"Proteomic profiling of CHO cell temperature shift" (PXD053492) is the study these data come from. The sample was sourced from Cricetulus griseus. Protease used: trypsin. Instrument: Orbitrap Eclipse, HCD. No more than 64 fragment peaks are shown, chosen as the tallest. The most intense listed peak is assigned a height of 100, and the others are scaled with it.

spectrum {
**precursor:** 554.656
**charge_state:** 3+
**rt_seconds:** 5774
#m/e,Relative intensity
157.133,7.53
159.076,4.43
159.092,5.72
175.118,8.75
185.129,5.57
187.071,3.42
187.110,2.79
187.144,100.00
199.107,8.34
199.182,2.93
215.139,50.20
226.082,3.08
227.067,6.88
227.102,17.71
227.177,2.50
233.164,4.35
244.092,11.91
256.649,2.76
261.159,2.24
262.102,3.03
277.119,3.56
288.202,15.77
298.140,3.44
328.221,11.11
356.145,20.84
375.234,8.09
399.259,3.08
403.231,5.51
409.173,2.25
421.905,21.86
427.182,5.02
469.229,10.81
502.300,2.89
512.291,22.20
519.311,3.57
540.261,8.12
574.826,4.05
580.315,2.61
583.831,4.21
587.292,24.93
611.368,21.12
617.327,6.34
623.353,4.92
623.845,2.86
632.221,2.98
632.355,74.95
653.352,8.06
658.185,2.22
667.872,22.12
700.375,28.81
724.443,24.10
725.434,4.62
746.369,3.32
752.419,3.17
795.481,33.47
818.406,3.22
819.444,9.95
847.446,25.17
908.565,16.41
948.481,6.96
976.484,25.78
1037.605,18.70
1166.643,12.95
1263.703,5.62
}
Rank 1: TLIAPEELALVHSLR
Estimated probability: 0.99
Alternatives: none close
Formula: C75H128N20O22; Bonds covered: 12 of 14; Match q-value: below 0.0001; Measured neutral mass: 1660.946 Da; Order taken from the database: T1-L2, L10-V11
Explained peaks: 157.133 (int(IA-CO)), 175.118 (y1), 185.129 (int(IA)), 187.144 (a2), 199.107 (int(PE-CO)), 199.182 (int(LI-CO)), 215.139 (b2), 227.102 (int(PE)), 227.177 (int(LI)), 256.649 (y4(2+)), 288.202 (y2), 298.140 (int(APE)), 328.221 (b3), 356.145 (int(PEE)), 375.234 (y3), 399.259 (b4), 427.182 (int(APEE)), 469.229 (int(PEEL)), 512.291 (y4), 519.311 (y9(2+)), 540.261 (int(PEELA)), 574.826 (y10-H2O(2+)), 583.831 (y10(2+)), 623.353 (y11-H2O(2+)), 623.845 (y11-NH3(2+)), 632.355 (y11(2+)), 653.352 (int(PEELAL)), 667.872 (y12(2+)), 724.443 (y6), 795.481 (y7), 908.565 (y8), 1037.605 (y9), 1166.643 (y10), 1263.703 (y11)